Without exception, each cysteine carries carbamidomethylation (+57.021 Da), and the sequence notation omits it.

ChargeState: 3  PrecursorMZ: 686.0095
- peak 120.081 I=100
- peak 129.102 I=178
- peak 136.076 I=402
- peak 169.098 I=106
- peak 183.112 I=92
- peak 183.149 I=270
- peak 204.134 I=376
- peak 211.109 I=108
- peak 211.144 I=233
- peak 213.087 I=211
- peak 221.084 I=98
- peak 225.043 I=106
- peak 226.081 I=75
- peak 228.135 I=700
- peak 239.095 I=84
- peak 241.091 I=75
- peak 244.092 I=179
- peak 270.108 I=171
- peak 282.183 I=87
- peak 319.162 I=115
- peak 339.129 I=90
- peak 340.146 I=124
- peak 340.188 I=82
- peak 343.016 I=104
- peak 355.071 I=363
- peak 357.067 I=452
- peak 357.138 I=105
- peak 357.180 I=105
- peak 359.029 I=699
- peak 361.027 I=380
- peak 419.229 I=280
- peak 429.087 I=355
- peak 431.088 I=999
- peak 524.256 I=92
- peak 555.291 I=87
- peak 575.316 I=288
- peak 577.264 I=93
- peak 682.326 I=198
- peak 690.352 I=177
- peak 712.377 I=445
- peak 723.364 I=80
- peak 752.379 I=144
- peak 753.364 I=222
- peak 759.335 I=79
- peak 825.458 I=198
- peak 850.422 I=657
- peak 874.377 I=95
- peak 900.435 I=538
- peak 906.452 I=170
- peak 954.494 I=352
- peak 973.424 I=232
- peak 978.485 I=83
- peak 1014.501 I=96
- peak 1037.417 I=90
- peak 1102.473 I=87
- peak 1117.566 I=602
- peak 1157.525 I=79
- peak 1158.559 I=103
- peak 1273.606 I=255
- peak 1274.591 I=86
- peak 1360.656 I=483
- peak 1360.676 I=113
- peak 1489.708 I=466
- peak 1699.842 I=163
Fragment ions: y(2) +GK 204.134, y(4) +SQ 419.229, y(6) +GV 575.316, y(7) +H 712.377, y(8) +I 825.458, y(9) +E 954.494, y(10) +Y 1117.566, y(12) +GW 1360.656, y(13) +E 1489.708, y(15) +PL 1699.842, y(15)++ 850.422, b(2) +IN 228.135, b(3) +E 357.180, b(7) 753.364, y(1)-H2O 129.102, b(2)-NH3 211.109, b(3)-NH3 340.146, int PL-CO 183.149, int PL 211.144, int NE-H2O 226.081, int NE 244.092, int EPL 340.188, imm. Y 136.076
Top hit: INEPLEGWYEIHGVSQGK
ID confidence: almost certain, 99%
Other candidates: n/a
Modifications: none
Formula: C93H138N24O29
Theoretical neutral mass: 2055.0062 Da
Precursor error: +0.3 ppm
Bond coverage: 12 of 17
Protein: Uncharacterized protein LOC113502037 (LOC113502037, A0A7E5WGF5)
Observed mass: 2055.007 Da
Peptide ends: one end was not made by the enzyme
Order not fixed by the main ion series: I1-N2, P4-L5, G13-V14, S15-Q16, G17-K18

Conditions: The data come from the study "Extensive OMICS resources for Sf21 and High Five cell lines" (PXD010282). Species in the dataset: Spodoptera frugiperda and Trichoplusia ni. The sample: strain: High Five; material: cells; extract: tryptic peptides, high pH reversed-phase prefractionated; method: MaxQuant Andromeda peak list, HCD FTMS. Proteolytic enzyme: trypsin. Fragments with a clear isotope pattern were recalculated as singly charged ions.